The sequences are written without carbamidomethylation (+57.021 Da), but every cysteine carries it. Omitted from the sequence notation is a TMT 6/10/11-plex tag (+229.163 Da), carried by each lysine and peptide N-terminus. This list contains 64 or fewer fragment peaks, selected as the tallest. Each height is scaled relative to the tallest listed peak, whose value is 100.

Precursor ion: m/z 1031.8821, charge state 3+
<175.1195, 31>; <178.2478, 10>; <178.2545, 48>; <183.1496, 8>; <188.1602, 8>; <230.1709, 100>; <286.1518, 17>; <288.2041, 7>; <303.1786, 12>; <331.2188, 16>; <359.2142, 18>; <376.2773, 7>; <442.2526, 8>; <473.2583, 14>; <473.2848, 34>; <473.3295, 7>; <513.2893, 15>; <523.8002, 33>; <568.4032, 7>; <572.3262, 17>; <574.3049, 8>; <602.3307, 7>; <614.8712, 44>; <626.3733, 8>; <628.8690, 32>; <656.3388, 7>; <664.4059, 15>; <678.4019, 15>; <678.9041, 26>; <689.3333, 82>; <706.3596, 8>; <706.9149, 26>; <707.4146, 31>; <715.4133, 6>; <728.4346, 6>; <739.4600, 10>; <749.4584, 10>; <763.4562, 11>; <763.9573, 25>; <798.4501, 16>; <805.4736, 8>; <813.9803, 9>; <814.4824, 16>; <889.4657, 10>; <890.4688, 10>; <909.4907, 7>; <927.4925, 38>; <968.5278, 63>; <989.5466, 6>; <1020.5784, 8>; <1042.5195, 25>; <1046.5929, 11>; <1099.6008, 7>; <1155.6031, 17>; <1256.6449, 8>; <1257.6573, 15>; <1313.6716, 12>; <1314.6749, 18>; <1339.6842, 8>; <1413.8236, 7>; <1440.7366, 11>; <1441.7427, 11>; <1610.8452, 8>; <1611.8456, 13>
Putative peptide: ENTDKPIVGLTM[Oxidation]TIDEM[Oxidation]LEAVQR
Match probability: 0.99
Modified residues: oxidation on M12 and oxidation on M17
Calculated monoisotopic mass: 3092.6139 Da
Precursor mass error: +3.4 ppm
Protein: Methyl-accepting chemotaxis sensory transducer (Dhaf_4636, B8FXN6)
Location: 63-85
Protein's organism: Desulfitobacterium hafniense
Neutral mass: 3092.624 Da
Order not fixed by the main ion series: M12-M17, A20-V21
Interpreted peaks: {"175.1195": "y1", "230.1709": "cleaved tag", "286.1518": "y2-NH3", "303.1786": "y2", "331.2188": "a1", "359.2142": "b1", "473.2583": "b2", "473.2848": "y4", "523.8002": "b5^2+", "568.4032": "internal KPI", "572.3262": "b6^2+", "574.3049": "b3", "602.3307": "y5", "628.8690": "b7^2+", "678.4019": "b8^2+", "689.3333": "b4", "706.9149": "b9^2+", "707.4146": "b9^2+ iso1", "715.4133": "y6", "763.4562": "b10^2+", "798.4501": "y7-CH4SO", "805.4736": "b11-NH3^2+", "813.9803": "b11^2+", "814.4824": "b11^2+ iso1", "927.4925": "y8-CH4SO", "1042.5195": "y9-CH4SO", "1046.5929": "b5", "1155.6031": "y10-CH4SO", "1256.6449": "y11-CH4SO"}

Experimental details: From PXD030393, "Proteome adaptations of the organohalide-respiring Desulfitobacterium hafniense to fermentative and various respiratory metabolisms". Source species: Desulfitobacterium hafniense DCB-2. Recorded for this sample: strain: DCB-2; material: cells; extract: OFF-Gel peptide fraction; fraction: 01. The digesting enzyme was trypsin. These are HCD spectra acquired on Orbitrap Fusion Lumos.